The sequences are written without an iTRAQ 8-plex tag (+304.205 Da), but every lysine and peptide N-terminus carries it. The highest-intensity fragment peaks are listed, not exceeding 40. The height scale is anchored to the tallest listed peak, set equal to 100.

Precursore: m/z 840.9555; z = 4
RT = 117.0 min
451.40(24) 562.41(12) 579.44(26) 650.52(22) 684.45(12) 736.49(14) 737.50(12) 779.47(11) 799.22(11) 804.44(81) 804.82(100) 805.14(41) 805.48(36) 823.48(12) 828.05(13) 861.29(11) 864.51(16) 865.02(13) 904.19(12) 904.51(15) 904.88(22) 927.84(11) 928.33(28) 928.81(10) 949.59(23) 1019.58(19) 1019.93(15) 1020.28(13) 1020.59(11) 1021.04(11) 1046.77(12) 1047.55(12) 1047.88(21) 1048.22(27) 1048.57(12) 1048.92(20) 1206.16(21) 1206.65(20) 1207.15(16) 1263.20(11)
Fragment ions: 451.40 = y1 +K, 579.44 = y2 +Q, 650.52 = y3 +A, 779.47 = y4 +E, 949.59 = y6 +LG, 864.51 = b10^2+, 1206.65 = b17^2+, 1263.20 = b18^2+ +L, 562.41 = y2-NH3, 904.19 = b11-H2O^2+, 1048.57 = y7 or b7-NH3
First choice: N[+0.9840]GFIQSLKDDPSQSAN[+0.9840]VLGEAQK - 0.40 or N[+0.9840]GFIQSLKDDPSQ[+0.9840]SANVLGEAQK - 0.30 or N[+0.9840]GFIQ[+0.9840]SLKDDPSQSANVLGEAQK - 0.05 or NGFIQ[+0.9840]SLKDDPSQSAN[+0.9840]VLGEAQK - 0.05 or none of these - 0.20
Source protein: Immunoglobulin G-binding protein A (spa, P38507); Organism: Staphylococcus aureus

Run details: This sample is of Mus musculus origin. Proteins were digested with trypsin. Fragmentation: CID; instrument: Orbitrap Fusion. Low-resolution MS/MS; allow 0.5 m/z on fragment masses.